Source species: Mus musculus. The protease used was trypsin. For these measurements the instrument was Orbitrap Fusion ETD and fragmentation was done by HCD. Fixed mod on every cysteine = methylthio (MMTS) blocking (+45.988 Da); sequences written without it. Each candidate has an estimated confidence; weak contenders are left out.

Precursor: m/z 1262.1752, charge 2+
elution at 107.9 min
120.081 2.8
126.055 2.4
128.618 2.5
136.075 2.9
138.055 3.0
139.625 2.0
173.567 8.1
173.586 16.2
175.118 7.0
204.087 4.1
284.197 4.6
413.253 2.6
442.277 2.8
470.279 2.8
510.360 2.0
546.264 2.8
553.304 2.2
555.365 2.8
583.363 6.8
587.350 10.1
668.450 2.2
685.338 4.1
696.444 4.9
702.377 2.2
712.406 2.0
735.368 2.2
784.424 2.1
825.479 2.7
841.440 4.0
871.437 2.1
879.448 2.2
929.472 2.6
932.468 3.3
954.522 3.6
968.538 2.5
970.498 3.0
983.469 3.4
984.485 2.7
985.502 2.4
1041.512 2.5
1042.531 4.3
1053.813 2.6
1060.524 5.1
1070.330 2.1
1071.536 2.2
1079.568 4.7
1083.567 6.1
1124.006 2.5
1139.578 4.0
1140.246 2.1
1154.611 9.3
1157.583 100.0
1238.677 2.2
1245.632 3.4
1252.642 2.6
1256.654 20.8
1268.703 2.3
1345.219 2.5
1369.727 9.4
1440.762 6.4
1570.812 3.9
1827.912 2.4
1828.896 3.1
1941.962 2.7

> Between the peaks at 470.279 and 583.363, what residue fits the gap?
The gap comes to 113.084. The residue that fits is leucine or isoleucine (L/I), residue mass 113.084.

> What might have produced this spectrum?
GLLWLLEEEALVPGATEDALLDR
Chance of being right: 99%
Could also be: none

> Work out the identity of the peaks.
175.118 -> y1 +R, 587.350 -> y5, 702.377 -> y6 +D, 932.468 -> y8 +TE, 1060.524 -> y10 +GA, 1157.583 -> y11 +P, 1256.654 -> y12 +V, 1369.727 -> y13 +L, 1440.762 -> y14 +A, 1827.912 -> y17 +EEE, 284.197 -> b3 +GLL, 470.279 -> b4 +W, 583.363 -> b5 +L, 696.444 -> b6 +L, 825.479 -> b7 +E, 954.522 -> b8 +E, 1083.567 -> b9 +E, 1154.611 -> b10 +A, 685.338 -> y6-NH3, 985.502 -> y9-H2O, 1042.531 -> y10-H2O, 1139.578 -> y11-H2O, 555.365 -> a5, 668.450 -> a6, 413.253 -> internal-LLW

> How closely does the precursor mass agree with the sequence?
Using the theoretical m/z of 1262.1707, one obtains an error of +3.6 ppm.